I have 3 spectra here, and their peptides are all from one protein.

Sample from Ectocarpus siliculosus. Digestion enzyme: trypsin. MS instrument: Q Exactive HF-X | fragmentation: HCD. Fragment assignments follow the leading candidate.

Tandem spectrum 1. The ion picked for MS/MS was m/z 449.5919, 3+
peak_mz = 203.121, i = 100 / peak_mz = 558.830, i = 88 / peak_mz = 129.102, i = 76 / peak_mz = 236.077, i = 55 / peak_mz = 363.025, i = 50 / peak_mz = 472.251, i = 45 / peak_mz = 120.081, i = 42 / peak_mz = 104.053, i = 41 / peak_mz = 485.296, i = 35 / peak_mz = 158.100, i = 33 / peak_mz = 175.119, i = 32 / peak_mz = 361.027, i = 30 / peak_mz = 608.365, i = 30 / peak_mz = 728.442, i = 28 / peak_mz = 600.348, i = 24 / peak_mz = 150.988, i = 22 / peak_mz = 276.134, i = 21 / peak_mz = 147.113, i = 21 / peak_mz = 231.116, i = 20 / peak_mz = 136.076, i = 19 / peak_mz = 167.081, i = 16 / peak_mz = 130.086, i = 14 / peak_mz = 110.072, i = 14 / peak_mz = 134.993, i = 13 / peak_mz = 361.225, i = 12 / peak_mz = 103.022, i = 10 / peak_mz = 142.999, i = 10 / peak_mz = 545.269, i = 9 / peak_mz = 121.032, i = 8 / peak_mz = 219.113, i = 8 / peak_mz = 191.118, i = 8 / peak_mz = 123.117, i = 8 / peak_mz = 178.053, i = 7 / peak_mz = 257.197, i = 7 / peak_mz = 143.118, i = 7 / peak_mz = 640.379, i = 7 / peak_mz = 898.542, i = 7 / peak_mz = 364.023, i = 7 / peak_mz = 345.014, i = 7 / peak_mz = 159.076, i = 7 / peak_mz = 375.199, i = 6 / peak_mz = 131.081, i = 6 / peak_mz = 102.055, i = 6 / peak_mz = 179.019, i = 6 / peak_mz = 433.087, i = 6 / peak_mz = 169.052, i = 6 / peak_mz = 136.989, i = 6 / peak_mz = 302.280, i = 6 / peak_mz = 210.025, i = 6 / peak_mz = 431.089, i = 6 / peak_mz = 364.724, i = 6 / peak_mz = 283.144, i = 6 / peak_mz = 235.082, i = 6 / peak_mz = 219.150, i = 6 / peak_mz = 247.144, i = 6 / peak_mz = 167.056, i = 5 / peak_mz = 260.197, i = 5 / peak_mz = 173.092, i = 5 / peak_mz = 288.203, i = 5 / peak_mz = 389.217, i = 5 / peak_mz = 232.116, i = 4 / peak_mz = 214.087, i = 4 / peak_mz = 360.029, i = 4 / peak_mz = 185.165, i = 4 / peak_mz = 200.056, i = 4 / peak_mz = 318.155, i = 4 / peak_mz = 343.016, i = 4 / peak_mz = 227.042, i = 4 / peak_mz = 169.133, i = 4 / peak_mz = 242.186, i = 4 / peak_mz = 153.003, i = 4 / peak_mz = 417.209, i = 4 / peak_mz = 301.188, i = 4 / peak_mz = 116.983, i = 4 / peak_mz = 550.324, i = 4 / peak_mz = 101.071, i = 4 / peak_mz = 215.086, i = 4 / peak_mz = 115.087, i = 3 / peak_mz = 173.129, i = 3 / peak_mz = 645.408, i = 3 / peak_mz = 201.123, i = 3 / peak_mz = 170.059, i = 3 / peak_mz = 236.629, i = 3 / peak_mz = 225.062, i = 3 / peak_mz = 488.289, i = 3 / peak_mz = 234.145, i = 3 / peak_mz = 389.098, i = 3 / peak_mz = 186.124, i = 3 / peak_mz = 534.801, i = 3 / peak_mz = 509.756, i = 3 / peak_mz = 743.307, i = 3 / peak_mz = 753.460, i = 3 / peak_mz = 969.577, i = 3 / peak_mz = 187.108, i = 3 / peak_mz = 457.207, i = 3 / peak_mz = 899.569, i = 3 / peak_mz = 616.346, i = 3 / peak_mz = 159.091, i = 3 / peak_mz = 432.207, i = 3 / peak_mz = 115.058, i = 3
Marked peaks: 175.119 y1 +R | 375.199 y3 +AE | 472.251 y4 +P | 236.629 y4++ | 600.348 y5 +K | 728.442 y6 +K | 364.724 y6++ | 898.542 y8 +GI | 969.577 y9 +A | 485.296 y9++ | 558.830 y10++ +F | 608.365 y11++ +V | 231.116 b2 +MV | 203.121 a2 | 191.118 int FA-CO | 219.113 int FA | 219.150 int VF-CO | 242.186 int IK | 247.144 int VF | 257.197 int KK | 276.134 int FAG | 389.217 int FAGI | 102.055 E immonium | 104.053 M immonium | 120.081 F immonium
Possible identities: {"MVFAGIKKPAER": "confident"}

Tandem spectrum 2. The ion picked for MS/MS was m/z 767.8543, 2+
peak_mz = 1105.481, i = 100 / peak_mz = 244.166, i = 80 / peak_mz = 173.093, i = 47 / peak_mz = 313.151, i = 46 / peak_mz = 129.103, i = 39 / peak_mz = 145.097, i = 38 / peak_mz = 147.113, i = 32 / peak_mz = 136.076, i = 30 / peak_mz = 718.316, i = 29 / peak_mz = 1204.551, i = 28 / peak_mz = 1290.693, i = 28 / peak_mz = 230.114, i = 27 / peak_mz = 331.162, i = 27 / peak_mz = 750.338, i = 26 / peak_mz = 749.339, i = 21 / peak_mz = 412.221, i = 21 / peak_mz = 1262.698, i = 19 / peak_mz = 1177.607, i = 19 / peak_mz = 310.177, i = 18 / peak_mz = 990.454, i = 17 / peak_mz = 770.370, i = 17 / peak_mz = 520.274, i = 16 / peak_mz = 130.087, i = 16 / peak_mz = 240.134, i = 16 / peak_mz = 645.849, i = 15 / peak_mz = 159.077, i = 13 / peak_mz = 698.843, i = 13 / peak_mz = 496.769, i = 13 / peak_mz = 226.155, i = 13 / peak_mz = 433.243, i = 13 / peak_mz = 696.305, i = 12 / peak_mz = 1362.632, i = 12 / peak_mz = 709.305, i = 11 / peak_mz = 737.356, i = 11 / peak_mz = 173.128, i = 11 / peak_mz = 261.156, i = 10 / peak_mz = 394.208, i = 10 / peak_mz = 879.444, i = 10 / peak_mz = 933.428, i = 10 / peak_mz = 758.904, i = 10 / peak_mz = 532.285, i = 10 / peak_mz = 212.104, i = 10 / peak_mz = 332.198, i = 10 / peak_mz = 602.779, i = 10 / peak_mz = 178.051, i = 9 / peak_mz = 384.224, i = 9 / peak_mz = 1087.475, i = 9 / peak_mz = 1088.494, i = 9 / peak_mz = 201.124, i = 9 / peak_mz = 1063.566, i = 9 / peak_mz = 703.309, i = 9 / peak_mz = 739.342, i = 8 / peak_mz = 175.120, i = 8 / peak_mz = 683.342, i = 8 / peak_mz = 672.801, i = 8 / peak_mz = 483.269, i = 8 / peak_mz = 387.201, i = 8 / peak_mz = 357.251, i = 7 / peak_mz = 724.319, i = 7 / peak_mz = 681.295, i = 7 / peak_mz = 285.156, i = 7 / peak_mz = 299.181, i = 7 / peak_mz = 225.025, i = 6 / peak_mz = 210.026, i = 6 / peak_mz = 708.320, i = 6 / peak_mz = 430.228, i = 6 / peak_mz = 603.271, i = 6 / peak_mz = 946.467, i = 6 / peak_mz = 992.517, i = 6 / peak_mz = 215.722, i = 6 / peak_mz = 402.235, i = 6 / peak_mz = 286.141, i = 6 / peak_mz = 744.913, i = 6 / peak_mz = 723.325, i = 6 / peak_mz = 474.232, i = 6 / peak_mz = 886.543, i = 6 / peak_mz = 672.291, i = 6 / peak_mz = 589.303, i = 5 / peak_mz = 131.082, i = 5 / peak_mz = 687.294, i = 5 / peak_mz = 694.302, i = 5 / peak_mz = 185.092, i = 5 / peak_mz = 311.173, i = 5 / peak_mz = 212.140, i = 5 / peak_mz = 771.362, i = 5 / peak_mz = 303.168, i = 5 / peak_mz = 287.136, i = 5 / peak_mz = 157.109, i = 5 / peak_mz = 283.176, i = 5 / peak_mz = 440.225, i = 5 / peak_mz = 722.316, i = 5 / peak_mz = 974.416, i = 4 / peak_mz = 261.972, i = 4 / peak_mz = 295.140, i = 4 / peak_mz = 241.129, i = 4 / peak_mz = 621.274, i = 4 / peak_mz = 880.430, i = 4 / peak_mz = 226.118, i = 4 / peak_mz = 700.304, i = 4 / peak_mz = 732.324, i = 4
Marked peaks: 147.113 y1 +K | 261.156 y2 +N | 332.198 y3 +A | 433.243 y4 +T | 520.274 y5 +S | 683.342 y6 +Y | 770.370 y7 +S | 933.428 y8 +Y | 990.454 y9 +G | 1105.481 y10 +D | 1204.551 y11 +V | 602.779 y11++ | 1362.632 y13 +GT | 173.093 b2 +TA | 230.114 b3 +G | 331.162 b4 +T | 430.228 b5 +V | 129.103 y1-H2O | 130.087 y1-NH3 | 1087.475 y10-H2O | 708.320 y14-H2O++ | 212.104 b3-H2O | 313.151 b4-H2O | 412.221 b5-H2O | 145.097 a2 | 303.168 a4 | 402.235 a5 | 131.082 int GT-CO | 159.077 int GT | 173.128 int TV-CO | 201.124 int TV | 287.136 int TAN | 136.076 Y immonium
Possible identities: {"TAGTVDGYSYSTANK": "confident"}
Probable co-eluting peptide: RAAPSPQGNIANLPK/2 at m/z 767.43, with 244.166 y2 | 299.181 b3 | 357.251 y3 | 483.269 b5 | 879.444 b9 | 1063.566 b11 | 1177.607 b12 | 1290.693 b13

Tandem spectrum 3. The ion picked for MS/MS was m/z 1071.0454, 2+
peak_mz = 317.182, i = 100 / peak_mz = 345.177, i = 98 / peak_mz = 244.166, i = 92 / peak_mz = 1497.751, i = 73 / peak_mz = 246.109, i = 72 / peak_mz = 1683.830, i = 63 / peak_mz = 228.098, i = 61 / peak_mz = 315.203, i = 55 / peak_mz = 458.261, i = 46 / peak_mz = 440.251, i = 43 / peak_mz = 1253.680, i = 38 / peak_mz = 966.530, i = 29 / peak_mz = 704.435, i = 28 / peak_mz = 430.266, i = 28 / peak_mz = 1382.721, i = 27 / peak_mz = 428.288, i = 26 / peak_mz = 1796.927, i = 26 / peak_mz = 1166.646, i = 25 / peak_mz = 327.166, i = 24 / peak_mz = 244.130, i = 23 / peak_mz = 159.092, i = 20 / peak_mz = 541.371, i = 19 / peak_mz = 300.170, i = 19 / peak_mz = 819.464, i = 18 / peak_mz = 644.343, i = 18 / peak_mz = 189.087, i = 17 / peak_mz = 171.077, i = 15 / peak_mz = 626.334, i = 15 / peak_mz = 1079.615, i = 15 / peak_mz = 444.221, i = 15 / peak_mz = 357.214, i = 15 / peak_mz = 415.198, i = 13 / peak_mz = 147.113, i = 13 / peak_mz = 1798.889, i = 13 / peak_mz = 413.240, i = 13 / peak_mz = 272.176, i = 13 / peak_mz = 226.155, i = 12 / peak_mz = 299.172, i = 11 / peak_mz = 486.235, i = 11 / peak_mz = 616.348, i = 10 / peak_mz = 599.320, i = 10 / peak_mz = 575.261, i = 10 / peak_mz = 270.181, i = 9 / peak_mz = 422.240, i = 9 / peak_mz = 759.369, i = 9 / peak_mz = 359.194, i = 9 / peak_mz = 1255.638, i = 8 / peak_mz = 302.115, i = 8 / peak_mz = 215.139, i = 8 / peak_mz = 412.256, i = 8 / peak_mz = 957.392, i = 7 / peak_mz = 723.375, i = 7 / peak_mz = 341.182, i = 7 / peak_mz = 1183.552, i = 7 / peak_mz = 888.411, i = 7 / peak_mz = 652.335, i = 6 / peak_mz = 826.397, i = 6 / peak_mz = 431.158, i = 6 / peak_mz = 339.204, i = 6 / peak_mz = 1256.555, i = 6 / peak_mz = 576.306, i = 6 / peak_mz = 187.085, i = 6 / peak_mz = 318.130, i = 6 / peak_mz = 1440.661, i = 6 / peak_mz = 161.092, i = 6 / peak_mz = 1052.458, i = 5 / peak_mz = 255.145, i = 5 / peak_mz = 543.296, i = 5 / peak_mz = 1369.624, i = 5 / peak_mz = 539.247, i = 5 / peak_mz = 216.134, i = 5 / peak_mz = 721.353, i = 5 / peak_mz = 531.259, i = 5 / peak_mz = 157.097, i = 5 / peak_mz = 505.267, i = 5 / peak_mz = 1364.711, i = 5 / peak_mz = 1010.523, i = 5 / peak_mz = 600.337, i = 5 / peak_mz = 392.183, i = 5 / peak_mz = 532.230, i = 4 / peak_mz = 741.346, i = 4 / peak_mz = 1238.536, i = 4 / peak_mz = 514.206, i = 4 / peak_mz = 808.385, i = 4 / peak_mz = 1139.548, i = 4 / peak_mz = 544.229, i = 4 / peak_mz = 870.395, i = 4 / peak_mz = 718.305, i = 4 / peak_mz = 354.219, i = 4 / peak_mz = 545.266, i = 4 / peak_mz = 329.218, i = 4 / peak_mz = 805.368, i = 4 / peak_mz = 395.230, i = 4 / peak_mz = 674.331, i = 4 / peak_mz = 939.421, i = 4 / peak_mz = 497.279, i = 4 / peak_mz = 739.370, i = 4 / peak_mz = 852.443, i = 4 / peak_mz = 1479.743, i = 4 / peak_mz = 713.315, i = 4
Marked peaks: 147.113 y1 +K | 244.166 y2 +P | 315.203 y3 +A | 428.288 y4 +L | 541.371 y5 +L | 704.435 y6 +Y | 819.464 y7 +D | 966.530 y8 +F | 1079.615 y9 +L | 1166.646 y10 +S | 1253.680 y11 +S | 1382.721 y12 +E | 1497.751 y13 +D | 1683.830 y14 +W | 1796.927 y15 +L | 189.087 b2 +TS | 246.109 b3 +G | 345.177 b4 +V | 458.261 b5 +L | 644.343 b6 +W | 759.369 b7 +D | 888.411 b8 +E | 226.155 y2-H2O | 1364.711 y12-H2O | 1479.743 y13-H2O | 171.077 b2-H2O | 228.098 b3-H2O | 327.166 b4-H2O | 440.251 b5-H2O | 626.334 b6-H2O | 870.395 b8-H2O | 161.092 a2 | 317.182 a4 | 430.266 a5 | 616.348 a6 | 157.097 int GV | 244.130 int SGV | 270.181 int GVL | 272.176 int LW-CO | 300.170 int LW | 302.115 int WD | 357.214 int SGVL | 392.183 int DYL | 415.198 int LWD | 431.158 int WDE | 505.267 int DYLL | 539.247 int LFDY | 159.092 W immonium
Possible identities: {"TSGVLWDESSLFDYLLAPK": "confident"}

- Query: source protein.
  Cytochrome c (CYC, D7FT78).

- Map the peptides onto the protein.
  TAGTVDGYSYSTANK (39-53), TSGVLWDESSLFDYLLAPK (54-72), MVFAGIKKPAER (80-91).

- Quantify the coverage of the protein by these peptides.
  Residue count: 46 covered of 104 total (44%).